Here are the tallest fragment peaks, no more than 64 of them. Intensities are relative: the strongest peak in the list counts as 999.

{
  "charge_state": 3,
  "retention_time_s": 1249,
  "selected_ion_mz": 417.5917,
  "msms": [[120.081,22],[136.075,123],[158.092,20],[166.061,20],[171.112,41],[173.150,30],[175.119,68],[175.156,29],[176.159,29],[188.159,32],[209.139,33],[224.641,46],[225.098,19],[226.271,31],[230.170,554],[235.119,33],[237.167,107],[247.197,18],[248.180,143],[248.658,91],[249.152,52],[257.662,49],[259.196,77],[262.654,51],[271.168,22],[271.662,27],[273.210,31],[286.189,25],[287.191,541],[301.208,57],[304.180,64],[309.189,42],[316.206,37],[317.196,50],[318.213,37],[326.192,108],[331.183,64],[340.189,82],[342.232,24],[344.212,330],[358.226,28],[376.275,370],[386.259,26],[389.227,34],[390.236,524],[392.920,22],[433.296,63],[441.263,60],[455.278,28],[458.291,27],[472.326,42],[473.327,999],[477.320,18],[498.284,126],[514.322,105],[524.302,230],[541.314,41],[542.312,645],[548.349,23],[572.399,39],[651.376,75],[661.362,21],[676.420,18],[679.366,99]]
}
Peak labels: cleaved tag 230.17, y2++ 237.17, b4-H2O++ 331.18, b4++ 340.19, b1 344.21, y1 376.28, b2 441.26, y2 473.33, a3 514.32, b3-H2O 524.30, b3 542.31, y3 572.40, a4 651.38, b4-H2O 661.36, b4 679.37
Plausible peptides: {"(+229.16)-NPTHVPK(+229.16)": 0.99}
Modified residues: a TMT 6/10/11-plex tag on the N-terminus and a TMT 6/10/11-plex tag on K7 | Elemental formula: C51[13C]8H97N13[15N]2O14 | Calculated mass: 1249.7549 Da | Error: -1.3 ppm | Intensity explained: 55% | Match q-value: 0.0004 | Protein's organism: Homo sapiens | Order not shown by the fragments: none

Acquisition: organism=Homo sapiens. Proteolytic enzyme: trypsin. Acquisition details: instrument Orbitrap Fusion, fragmentation HCD.